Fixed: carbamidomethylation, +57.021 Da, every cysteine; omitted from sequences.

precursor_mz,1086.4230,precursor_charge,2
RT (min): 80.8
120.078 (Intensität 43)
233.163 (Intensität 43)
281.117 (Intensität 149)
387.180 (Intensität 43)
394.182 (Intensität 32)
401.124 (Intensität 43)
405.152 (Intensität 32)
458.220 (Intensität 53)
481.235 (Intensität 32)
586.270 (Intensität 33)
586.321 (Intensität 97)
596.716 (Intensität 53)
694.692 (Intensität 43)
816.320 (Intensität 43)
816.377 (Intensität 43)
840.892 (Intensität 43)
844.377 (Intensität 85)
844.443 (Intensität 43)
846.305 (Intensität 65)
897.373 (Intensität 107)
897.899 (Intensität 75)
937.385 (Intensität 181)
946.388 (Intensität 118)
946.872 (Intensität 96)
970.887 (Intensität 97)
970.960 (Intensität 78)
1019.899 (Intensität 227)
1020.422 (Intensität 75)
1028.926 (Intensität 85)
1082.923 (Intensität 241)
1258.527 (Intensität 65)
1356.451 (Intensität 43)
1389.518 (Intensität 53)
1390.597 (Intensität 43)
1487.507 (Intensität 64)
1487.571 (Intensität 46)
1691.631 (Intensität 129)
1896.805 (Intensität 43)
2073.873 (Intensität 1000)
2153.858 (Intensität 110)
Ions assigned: y2 +FD = 281.12, y4 +SL = 481.24, b3 +KEE = 387.18, b4 +A = 458.22, b5 +K = 586.32, b12 = 1487.51, b14 +GF = 1691.63, b14(2+) = 846.31, b17(2+) +SLF = 1019.90, b11-98 = 1258.53, b16-98(2+) = 897.37
Suggested sequence: KEEAKEES[Phospho]DDDMGFSLFD - 85%
PTMs: phosphorylation on S8; Chemical formula: C88H131N20O40PS; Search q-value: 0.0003; Precursor neutral mass: 2170.831 Da

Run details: The study asks how abscisic acid signalling through protein phosphorylation changes during after-ripening, when barley seed dormancy is lost. Phosphoproteomes of embryos from barley grains were compared. Conditions of this sample: organism: Hordeum vulgare; material: seed embryo; extract: phosphopeptide enrichment (HAMMOC). Peptides were generated by digestion with trypsin. Run on TripleTOF 5600.